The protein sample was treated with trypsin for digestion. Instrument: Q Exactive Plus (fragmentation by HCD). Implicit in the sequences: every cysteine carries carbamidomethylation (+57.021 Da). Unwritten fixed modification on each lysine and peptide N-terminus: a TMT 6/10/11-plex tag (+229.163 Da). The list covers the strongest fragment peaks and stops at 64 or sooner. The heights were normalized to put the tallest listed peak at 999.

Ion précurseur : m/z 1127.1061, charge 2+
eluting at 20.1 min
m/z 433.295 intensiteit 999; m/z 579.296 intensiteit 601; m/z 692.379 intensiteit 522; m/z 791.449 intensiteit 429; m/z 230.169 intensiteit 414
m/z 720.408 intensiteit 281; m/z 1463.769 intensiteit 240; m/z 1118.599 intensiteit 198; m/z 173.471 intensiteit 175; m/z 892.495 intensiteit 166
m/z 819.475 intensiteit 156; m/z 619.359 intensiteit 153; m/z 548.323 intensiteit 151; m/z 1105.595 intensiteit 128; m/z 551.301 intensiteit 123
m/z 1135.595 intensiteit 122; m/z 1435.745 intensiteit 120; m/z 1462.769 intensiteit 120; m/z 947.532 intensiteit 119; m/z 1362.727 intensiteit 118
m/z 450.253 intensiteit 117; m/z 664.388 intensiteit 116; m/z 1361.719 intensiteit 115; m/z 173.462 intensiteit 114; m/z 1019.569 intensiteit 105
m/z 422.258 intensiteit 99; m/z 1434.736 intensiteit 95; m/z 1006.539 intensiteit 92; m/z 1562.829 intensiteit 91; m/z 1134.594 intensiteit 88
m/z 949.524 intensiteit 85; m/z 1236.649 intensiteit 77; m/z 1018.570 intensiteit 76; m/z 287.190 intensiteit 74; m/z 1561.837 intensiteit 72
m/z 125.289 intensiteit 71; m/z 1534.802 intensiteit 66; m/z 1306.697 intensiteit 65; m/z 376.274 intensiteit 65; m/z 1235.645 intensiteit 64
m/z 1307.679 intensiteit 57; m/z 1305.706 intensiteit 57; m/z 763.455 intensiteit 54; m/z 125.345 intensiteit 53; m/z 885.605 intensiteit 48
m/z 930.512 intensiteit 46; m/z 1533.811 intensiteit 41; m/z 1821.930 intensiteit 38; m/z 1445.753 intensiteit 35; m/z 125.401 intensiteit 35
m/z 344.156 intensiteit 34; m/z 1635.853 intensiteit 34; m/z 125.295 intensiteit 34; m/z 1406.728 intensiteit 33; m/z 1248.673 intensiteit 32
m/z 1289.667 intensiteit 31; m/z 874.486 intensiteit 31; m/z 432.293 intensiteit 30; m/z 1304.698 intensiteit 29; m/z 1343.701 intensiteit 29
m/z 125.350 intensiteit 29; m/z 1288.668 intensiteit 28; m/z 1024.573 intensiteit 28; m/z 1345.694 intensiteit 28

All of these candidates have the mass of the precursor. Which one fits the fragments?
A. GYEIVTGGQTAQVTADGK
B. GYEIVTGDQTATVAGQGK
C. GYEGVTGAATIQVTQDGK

(A)
The b and y ions that match come to 24 for A, 14 for B and 6 for C.

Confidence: confident
Peak annotations: 230.17 -> whole tag, 287.19 -> b1, 344.16 -> internal TGGQ, 376.27 -> y1, 422.26 -> a2, 433.30 -> y2, 450.25 -> b2, 548.32 -> y3, 551.30 -> a3, 579.30 -> b3, 619.36 -> y4, 664.39 -> a4, 692.38 -> b4, 720.41 -> y5, 763.46 -> a5, 791.45 -> b5, 819.48 -> y6, 874.49 -> b6-H2O, 892.50 -> b6, 930.51 -> y7-NH3, 947.53 -> y7, 949.52 -> b7, 1006.54 -> b8, 1018.57 -> y8, 1118.60 -> p-NH3^2, 1134.59 -> b9, 1135.60 -> b9 13C, 1235.65 -> b10, 1236.65 -> b10 13C, 1288.67 -> b11-H2O, 1289.67 -> b11-H2O 13C, 1304.70 -> y11, 1343.70 -> y12-H2O, 1361.72 -> y12, 1362.73 -> y12 13C, 1434.74 -> b12, 1435.75 -> b12 13C, 1462.77 -> y13, 1533.81 -> b13, 1534.80 -> b13 13C, 1561.84 -> y14, 1562.83 -> y14 13C